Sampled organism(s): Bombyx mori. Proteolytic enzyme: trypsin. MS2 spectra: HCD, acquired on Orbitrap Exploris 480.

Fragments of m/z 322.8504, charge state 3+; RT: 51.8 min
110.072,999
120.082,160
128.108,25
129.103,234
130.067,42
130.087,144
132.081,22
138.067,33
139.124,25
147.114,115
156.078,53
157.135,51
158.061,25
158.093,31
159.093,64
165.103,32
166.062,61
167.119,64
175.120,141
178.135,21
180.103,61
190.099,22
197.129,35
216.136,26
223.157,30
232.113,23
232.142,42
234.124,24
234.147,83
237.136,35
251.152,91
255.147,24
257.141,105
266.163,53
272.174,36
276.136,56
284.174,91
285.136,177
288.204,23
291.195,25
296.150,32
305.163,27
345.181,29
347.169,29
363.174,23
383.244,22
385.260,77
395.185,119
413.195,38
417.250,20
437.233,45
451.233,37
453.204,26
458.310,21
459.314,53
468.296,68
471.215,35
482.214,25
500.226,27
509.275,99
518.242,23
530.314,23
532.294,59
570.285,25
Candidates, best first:
1. LHWFVHK | secure
Molecular formula: C49H67N13O8 | Share of listed intensity explained: 49% | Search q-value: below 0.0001 | Protein: MYND-type domain-containing protein (101744038, A0A8R1WK10) | Order taken from the database: L1-H2
Peak identities:
- 110.072: imm H
- 120.082: imm F
- 129.103: y1-H2O+
- 130.087: y1-NH3+
- 147.114: y1+
- 159.093: imm W
- 223.157: a2+
- 237.136: internal VH
- 251.152: b2+
- 266.163: y2-H2O+
- 284.174: y2+
- 383.244: y3+
- 437.233: b3+
- 471.215: internal HWF
- 530.314: y4+
- 570.285: internal HWFV